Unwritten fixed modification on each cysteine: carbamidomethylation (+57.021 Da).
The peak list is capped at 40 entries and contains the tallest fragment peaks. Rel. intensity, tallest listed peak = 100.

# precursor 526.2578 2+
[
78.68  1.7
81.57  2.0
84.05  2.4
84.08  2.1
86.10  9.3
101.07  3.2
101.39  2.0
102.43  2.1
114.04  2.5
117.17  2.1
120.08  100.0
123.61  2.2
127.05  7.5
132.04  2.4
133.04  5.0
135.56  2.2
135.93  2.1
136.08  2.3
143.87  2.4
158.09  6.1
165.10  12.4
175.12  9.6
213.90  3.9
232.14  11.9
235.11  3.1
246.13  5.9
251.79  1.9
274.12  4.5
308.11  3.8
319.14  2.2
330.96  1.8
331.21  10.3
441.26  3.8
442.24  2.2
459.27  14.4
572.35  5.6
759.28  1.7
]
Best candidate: GDFCIQVGR
Est. probability: 0.99
Alternatives: -
PTMs: only the fixed ones | Monoisotopic mass: 1050.4917 Da | Explained intensity: 72% | Backbone bonds with an ion: 5 of 8 | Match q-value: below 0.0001 | Order not fixed by the main ion series: G1-C4
Annotated peaks:
* 175.12 = y1
* 232.14 = y2
* 331.21 = y3
* 459.27 = y4
* 572.35 = y5
* 158.09 = y1-NH3
* 441.26 = y4-H2O
* 442.24 = y4-NH3
* 308.11 = internal-FC
* 84.05 = immonium Q-NH3
* 86.10 = immonium L/I
* 101.07 = immonium Q
* 120.08 = immonium F
* 133.04 = immonium C(cam)

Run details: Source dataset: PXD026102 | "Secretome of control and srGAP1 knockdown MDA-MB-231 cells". The sample was taken from Homo sapiens. Conditioned medium collected after 48 h, concentrated and buffer-exchanged, then TCA/acetone precipitated, reduced, alkylated and trypsin digested, with C18 desalting; nanoLC C18 120-min gradient, Q Exactive HF, data-dependent top-20 HCD. Experimental condition: strain: MDA-MB-231; material: conditioned medium (secretome); health: breast cancer; time: 48 h conditioning. Enzymatic digestion was performed using trypsin. Source instrument: Q Exactive HF.